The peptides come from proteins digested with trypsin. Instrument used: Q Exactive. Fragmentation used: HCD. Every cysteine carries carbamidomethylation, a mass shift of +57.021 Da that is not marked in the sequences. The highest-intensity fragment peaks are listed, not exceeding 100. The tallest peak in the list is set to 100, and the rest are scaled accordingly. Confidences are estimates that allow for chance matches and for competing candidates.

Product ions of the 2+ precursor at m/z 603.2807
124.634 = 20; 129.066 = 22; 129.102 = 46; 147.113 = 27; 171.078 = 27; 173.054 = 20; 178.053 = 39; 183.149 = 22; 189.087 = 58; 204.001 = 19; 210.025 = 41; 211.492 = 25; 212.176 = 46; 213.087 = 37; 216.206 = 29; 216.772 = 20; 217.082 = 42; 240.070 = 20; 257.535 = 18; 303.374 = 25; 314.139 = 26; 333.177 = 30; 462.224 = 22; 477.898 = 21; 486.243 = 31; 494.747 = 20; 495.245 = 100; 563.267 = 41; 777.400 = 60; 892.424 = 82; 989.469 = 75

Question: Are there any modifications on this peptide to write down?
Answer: No, none to report.

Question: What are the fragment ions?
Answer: y1 = 147.113; y3 = 333.177; y4 = 462.224; y5 = 563.267; y7 = 777.400; y8 = 892.424; y9 = 989.469; y9²⁺ = 495.245; b2 = 217.082; y1-H2O = 129.102; y9-H2O²⁺ = 486.243; a2 = 189.087; int. DP = 213.087

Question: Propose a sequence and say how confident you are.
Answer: TDPDTLTEGEK - 99%

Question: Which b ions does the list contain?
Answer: b2.

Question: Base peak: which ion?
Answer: m/z 495.245 = y9²⁺; the last 9 residues (PDTLTEGEK), charge 2+.

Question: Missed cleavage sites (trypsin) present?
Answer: Missed sites: 0.

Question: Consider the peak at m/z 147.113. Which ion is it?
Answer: Ion: y1. m/z: 147.113. Corresponds to the last residue (K), charge 1+.